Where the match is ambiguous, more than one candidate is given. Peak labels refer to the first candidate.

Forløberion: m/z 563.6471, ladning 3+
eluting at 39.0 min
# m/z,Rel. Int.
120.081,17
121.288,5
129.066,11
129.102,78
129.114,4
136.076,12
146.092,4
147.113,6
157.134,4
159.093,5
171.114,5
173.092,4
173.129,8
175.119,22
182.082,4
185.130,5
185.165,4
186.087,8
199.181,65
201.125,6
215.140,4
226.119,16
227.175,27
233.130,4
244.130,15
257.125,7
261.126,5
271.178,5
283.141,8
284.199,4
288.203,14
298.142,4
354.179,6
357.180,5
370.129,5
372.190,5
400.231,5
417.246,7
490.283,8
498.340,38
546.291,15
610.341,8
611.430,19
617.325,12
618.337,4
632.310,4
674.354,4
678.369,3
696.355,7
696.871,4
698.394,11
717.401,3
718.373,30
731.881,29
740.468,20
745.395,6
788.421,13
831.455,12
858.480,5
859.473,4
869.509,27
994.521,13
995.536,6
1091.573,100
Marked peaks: nothing assigned
Putative IDs: not identified

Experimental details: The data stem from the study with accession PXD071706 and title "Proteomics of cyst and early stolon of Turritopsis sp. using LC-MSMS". Conditions of this sample: organism: Turritopsis sp; material: early stolon; treatment: mechanical injury. The proteins underwent trypsin digestion. Spectra were recorded on LTQ Orbitrap using HCD fragmentation.